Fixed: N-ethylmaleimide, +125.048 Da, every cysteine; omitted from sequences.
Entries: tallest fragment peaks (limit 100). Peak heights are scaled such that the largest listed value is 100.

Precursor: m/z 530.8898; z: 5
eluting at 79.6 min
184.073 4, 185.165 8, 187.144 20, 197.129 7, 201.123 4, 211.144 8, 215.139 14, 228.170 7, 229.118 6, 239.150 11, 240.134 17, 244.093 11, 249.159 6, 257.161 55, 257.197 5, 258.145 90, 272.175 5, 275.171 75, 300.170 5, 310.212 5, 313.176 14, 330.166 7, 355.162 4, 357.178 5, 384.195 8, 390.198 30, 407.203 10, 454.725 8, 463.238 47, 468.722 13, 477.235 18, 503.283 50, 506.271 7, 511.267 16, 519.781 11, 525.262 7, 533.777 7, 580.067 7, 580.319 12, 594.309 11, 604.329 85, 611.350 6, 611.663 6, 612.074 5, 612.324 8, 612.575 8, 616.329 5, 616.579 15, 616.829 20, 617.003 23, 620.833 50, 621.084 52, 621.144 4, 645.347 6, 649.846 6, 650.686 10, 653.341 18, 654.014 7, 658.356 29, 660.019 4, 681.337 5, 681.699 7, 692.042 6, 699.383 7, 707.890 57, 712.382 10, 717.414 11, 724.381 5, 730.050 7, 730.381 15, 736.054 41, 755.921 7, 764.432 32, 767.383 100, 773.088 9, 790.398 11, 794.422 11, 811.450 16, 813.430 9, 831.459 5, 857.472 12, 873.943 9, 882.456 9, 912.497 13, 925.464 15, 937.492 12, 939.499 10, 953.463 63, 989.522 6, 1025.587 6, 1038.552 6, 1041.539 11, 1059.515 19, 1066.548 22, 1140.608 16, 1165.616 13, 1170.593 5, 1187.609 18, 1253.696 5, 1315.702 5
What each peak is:
| m/z | ion |
|---|---|
| 257.16 | y2-H2O |
| 258.15 | y2-NH3 |
| 275.17 | y2 |
| 330.17 | int TLD |
| 357.18 | int LDQ |
| 390.20 | y3 |
| 407.20 | int YSR |
| 503.28 | y4 |
| 506.27 | int YSRV |
| 594.31 | y9++ |
| 604.33 | y5 |
| 645.35 | b15+++ |
| 649.85 | y10-NH3++ |
| 658.36 | y10++ |
| 692.04 | y16+++ |
| 699.38 | y11-NH3++ |
| 707.89 | y11++ |
| 717.41 | y6 |
| 755.92 | y12-NH3++ |
| 764.43 | y12++ |
| 773.09 | y18+++ |
| 831.46 | y7 |
| 857.47 | y13++ |
| 937.49 | b8 |
| 1059.52 | y8 |
| 1170.59 | y9-NH3 |
| 1187.61 | y9 |
| 1315.70 | y10 |
Putative IDs:
1) GLYSRVFNWLVKKCNLTLDQK, very strong
Calculated monoisotopic mass: 2649.4101 Da; Precursor error: +0.9 ppm; Explained intensity: 40%; Protein's organism: Caenorhabditis elegans; Stretches of unproven order: G1-Y3, S4-R5, V6-N8, Q20-K21

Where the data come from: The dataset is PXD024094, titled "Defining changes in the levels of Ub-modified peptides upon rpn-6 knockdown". The biological source of the sample is Caenorhabditis elegans. Digestion protease: trypsin. Tandem mass spectra were obtained on Q Exactive HF by means of HCD fragmentation.